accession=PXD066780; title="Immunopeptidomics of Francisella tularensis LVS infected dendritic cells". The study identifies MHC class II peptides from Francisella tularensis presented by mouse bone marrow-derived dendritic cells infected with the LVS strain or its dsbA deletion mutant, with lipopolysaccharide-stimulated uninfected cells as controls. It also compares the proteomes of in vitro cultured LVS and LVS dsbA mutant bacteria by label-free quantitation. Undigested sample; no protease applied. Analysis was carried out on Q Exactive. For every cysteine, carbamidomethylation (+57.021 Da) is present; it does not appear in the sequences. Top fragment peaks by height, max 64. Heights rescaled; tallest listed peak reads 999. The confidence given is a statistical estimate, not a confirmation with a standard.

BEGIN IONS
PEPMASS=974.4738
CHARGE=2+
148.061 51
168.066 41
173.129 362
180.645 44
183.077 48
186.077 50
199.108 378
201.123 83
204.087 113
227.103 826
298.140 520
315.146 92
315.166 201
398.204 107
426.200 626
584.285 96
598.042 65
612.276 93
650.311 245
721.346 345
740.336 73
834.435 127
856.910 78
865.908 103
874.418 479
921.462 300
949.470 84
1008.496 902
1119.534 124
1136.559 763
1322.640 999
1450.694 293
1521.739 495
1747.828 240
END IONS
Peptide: SIPEAQWQSSLARTSSAE (0.99)
Molecular formula: C82H130N24O31 | Intensity explained: 91% | Cleavages seen: 11 of 17 | Protein match: Fatty acid synthase (Fasn, P19096) | Location: 716-733 | Organism: Mus musculus | Neutral mass: 1946.933 Da | Order taken from the database: S1-I2, P3-E4, R13-A17
Fragment assignments: y12 at 1322.640, y10 at 1008.496, int PE at 227.103, y11 at 1136.559, int PEAQ at 426.200, int PEA at 298.140, y14 at 1521.739, y16²⁺ at 874.418, int PE-CO at 199.108, a2 at 173.129, y7 at 721.346, y9 at 921.462, y13 at 1450.694, y6 at 650.311, y16 at 1747.828, y8 at 834.435, y11-NH3 at 1119.534, y16-NH3²⁺ at 865.908, int PEAQW at 612.276, int QW at 315.146, b2 at 201.123, b16-NH3²⁺ at 856.910, int PEAQWQ at 740.336, y1 at 148.061